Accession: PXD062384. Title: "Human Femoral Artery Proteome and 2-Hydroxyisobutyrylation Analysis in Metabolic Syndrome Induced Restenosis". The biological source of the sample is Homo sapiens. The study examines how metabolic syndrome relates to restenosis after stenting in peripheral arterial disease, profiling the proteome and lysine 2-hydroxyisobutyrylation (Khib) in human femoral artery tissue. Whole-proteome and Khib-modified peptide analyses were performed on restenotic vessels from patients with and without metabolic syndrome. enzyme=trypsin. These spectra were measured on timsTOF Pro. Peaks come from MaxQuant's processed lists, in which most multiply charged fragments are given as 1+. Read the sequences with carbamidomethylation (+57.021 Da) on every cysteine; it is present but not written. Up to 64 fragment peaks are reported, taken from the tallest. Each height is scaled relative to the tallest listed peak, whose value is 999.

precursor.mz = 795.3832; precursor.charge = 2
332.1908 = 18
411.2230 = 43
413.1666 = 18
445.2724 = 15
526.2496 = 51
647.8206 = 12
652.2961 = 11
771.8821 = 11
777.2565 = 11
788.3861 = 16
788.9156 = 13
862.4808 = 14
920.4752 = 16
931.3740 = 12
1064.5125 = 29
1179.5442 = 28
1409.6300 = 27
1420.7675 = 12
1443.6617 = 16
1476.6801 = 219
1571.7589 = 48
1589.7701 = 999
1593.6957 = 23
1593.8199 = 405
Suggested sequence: LPAEN[Deamidated]GSSSAETLNAK
Reliability: 0.90
Calculated mass: 1588.7580 Da; Intensity explained: 71%; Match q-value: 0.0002; Protein match: Myosin light chain kinase, smooth muscle (MYLK, Q15746); Position in protein: 991-1006; Species: Homo sapiens; Precursor neutral mass: 1588.752 Da
Fragment matches:
ion	m/z
y3	332.1908
b4	411.2230
internal-PAEN[Deamidated]	413.1666
y4	445.2724
b5	526.2496
b7-H2O	652.2961
y9	920.4752
y11	1064.5125
y12	1179.5442
b15	1443.6617
y15	1476.6801
precursor	1589.7701